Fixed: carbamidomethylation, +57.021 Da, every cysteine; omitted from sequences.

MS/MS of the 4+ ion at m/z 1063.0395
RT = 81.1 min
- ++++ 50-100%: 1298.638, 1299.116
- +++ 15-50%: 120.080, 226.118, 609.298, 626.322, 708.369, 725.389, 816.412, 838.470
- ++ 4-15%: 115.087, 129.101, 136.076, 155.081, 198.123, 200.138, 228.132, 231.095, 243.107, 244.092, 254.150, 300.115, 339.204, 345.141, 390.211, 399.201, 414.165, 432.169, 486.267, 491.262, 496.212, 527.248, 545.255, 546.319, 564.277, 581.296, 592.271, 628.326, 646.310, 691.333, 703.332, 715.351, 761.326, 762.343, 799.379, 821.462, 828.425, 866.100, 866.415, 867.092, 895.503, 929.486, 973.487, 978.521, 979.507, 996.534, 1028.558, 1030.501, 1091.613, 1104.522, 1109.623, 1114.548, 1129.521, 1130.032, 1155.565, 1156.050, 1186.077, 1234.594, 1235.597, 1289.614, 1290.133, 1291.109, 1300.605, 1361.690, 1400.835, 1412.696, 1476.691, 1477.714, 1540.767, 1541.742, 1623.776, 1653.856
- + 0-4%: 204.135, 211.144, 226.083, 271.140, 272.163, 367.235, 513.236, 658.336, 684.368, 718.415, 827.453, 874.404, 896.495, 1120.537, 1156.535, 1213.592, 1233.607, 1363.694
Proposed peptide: VGNQNLVLGTLSTENIPQLFCDLVFDKEFELSHTWGK
Est. probability: 99%
Close rivals: nothing close
Modifications: only the fixed ones | Chemical formula: C192H294N48O59S | Precursor mass error: +2.1 ppm | Backbone bonds with an ion: 23 of 36 | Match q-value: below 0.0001
Peak identities: 1298.638: y21²⁺ | 226.118: PQ internal | 609.298: b6-NH3 | 708.369: b7-NH3 | 725.389: b7 | 626.322: b6 | 120.080: immonium F | 838.470: b8 | 978.521: b10-H2O | 339.204: IPQ internal | 1130.032: y18²⁺ isotope | 491.262: y4 | 715.351: y6 | 761.326: PQLFCD internal | 628.326: y5 | 821.462: b8-NH3 | 390.211: y3 | 345.141: TEN internal | 1623.776: y13 | 1290.133: y21-NH3²⁺ | 432.169: STEN internal | 996.534: b10 | 866.100: y21³⁺ | 1186.077: y19²⁺ | 828.425: y7 | 979.507: b10-NH3 | 1361.690: y11 | 1129.521: y18²⁺ | 1109.623: b11 | 129.101: a2 | 1091.613: b11-H2O | 244.092: EN internal | 496.212: b5-NH3 | 200.138: NL-CO internal | 231.095: TE internal | 399.201: b4 | 1540.767: b15 | 228.132: NL internal | 198.123: PQ-CO internal | 243.107: NQ internal | 1289.614: y21-H2O²⁺ | 1653.856: b16 | 1476.691: y12 | 486.267: PQLF internal | 895.503: b9 | 271.140: b3 | 1233.607: y10 | 513.236: b5 | 226.083: EN-H2O internal | 1120.537: y18-H2O²⁺ | 204.135: y2 | 211.144: IP internal

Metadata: Material from Arabidopsis thaliana was analysed. Sample details: strain: Col-0; material: seedling nuclei; time: 15-day-old seedlings; medium: MS medium with 1% sucrose; extract: nuclear protein extract. The sample was digested using trypsin. Instrument for these spectra: Q Exactive Plus.